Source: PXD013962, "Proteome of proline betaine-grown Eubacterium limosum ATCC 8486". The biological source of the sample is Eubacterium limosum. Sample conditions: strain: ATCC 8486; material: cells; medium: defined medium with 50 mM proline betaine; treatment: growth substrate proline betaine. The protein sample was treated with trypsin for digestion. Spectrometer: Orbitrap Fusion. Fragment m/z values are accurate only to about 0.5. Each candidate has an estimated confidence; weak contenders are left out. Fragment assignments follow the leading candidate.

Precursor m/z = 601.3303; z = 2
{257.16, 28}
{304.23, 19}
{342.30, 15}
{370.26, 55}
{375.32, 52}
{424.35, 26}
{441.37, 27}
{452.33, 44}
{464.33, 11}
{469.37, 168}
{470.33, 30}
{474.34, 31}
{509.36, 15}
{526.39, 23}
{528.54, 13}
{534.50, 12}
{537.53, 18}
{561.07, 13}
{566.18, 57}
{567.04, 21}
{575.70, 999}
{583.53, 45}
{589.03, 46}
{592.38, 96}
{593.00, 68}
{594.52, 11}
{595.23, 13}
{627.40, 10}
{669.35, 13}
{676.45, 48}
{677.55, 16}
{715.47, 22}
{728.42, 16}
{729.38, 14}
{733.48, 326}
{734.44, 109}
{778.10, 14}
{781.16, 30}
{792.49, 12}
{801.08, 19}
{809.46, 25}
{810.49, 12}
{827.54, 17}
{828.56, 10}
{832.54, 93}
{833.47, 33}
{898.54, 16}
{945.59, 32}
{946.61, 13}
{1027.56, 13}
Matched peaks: {"b3": 257.16, "b4": 370.26, "y3": 375.32, "a5": 441.37, "b5-NH3": 452.33, "b5": 469.37, "b5 13C": 470.33, "y4": 474.34, "b6": 526.39, "precursor-H2O²⁺": 592.38, "y6": 676.45, "y6 13C": 677.55, "y7-H2O": 715.47, "y7": 733.48, "y7 13C": 734.44, "b9-H2O": 809.46, "y8": 832.54, "y8 13C": 833.47, "y9": 945.59, "y9 13C": 946.61}
Leading candidate: AGQLVGTTVAER [99%]
Modified residues: none
Molecular formula: C50H88N16O18
Monoisotopic mass: 1200.6463 Da
Mass error: -0.2 ppm
Matched intensity: 44%
Bond coverage: 6 of 11
Observed mass: 1200.646 Da
Order not shown by the fragments: A1-Q3, A10-R12